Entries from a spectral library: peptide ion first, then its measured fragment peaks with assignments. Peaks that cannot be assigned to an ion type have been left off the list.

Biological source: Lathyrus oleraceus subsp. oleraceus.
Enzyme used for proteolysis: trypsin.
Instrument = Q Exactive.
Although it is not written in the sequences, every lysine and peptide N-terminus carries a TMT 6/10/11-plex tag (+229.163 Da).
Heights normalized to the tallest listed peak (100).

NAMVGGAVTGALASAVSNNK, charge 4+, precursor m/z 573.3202
159.076 17 internal-TG
212.103 6 internal-TGA-18
230.114 22 internal-TGA
230.170 63 cleaved tag
242.150 7 internal-GAL
344.213 16 b(1)
376.275 29 y(1)
387.255 11 a(2)
415.250 55 b(2)
490.319 29 y(2)
518.295 8 a(3)
546.291 87 b(3)
587.335 8 y(3)-17
604.361 20 y(3)
617.364 7 a(4)
645.359 38 b(4)
674.367 14 y(4)-17
691.393 56 y(4)
702.380 42 b(5)
759.401 100 b(6)
790.461 16 y(5)
802.445 21 a(7)
830.439 94 b(7)
861.502 7 y(6)
929.507 15 b(8)
948.531 15 y(7)
1012.546 11 b(9)-18
1019.566 8 y(8)
1030.552 7 b(9)
1069.566 22 b(10)-18
Confidence: 0.99

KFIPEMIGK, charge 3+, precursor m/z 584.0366
199.108 7 internal-PE-28
227.102 17 internal-PE
230.170 43 cleaved tag
358.143 9 internal-PEM
376.275 11 y(1)
433.296 42 y(2)
546.381 22 y(3)
559.433 30 a(1)
587.428 63 b(1)
677.421 18 y(4)
706.502 100 a(2)
734.495 84 b(2)
806.464 9 y(5)
819.584 73 a(3)
847.580 42 b(3)
903.517 35 y(6)
1045.679 16 a(5)
1073.676 39 b(5)
1176.720 5 a(6)
1204.713 9 b(6)
Confidence: 0.99

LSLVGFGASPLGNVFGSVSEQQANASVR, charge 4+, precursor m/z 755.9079
120.081 76 imm(F)
175.119 18 y(1)
183.149 21 internal-PL-28
205.097 14 internal-GF
211.144 12 internal-PL
230.170 26 cleaved tag
268.165 10 internal-PLG
343.254 15 b(1)
361.219 8 y(3)
382.208 20 internal-PLGN
430.286 25 b(2)
481.277 10 internal-PLGNV
515.375 13 a(3)
543.370 57 b(3)
546.300 19 y(5)
617.336 28 y(6)
642.438 52 b(4)
699.460 100 b(5)
745.395 20 y(7)
818.534 14 a(6)
846.529 24 b(6)
856.427 11 y(8)-17
873.452 21 y(8)
903.549 48 b(7)
974.588 23 b(8)
1002.494 9 y(9)
1043.610 10 b(9)-18
1061.618 19 b(9)
1089.528 32 y(10)
1332.651 21 y(13)
1479.721 16 y(14)
Confidence: 0.99

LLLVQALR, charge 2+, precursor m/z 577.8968
158.092 17 y(1)-17
175.119 52 y(1)
230.170 100 cleaved tag
299.171 6 internal-VQA
315.259 26 a(1)
343.254 54 b(1)
456.338 37 b(2)
569.422 48 b(3)
668.491 28 b(4)
699.451 10 y(6)
796.550 15 b(5)
812.535 13 y(7)
867.589 7 b(6)
1154.782 34 parent
Confidence: 0.99